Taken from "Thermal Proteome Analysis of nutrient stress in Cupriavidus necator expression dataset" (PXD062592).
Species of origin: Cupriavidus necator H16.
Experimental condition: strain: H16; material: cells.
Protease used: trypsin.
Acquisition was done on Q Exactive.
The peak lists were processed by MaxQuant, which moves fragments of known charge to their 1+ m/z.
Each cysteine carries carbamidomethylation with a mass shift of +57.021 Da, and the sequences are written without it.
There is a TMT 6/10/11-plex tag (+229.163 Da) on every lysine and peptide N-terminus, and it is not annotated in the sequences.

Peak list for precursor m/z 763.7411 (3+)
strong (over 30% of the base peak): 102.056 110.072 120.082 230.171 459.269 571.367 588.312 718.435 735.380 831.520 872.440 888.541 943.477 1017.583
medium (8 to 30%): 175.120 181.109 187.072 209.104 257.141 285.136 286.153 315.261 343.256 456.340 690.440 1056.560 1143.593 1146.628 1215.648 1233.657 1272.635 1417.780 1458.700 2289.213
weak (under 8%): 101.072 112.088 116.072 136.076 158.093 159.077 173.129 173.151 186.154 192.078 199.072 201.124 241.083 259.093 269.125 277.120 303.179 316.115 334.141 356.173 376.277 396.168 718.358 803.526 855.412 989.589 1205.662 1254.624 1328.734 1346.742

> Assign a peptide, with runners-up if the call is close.
LIDFLGEESLAHFEGVQR 0.99

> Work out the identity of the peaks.
ion	m/z
Q immonium	101.07
E immonium	102.06
H immonium	110.07
R-NH3 immonium	112.09
F immonium	120.08
y1-NH3	158.09
int GE-CO	159.08
int SL-CO	173.13
y1	175.12
int AH-CO	181.11
int GE	187.07
int SL	201.12
int AH	209.10
cleaved tag	230.17
int EE-H2O	241.08
int HF-CO	257.14
int EE	259.09
int FE	277.12
int HF	285.14
y2-NH3	286.15
y2	303.18
a1	315.26
int GEE	316.12
int FEG	334.14
b1	343.26
int AHF	356.17
b2	456.34
y4	459.27
b3	571.37
y5	588.31
a4	690.44
y6-NH3	718.36
b4	718.44
y6	735.38
a5	803.53
b5	831.52
y7-NH3	855.41
y7	872.44
b6	888.54
y8	943.48
a7	989.59
b7	1017.58
y9	1056.56
y10	1143.59
b8	1146.63
a9	1205.66
b9-H2O	1215.65
b9	1233.66
y11-H2O	1254.62
y11	1272.64
b10-H2O	1328.73
b10	1346.74
b11	1417.78
y13	1458.70
precursor	2289.21

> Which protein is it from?
Histidine--tRNA ligase (hisS, Q0K963), residues 245 to 262.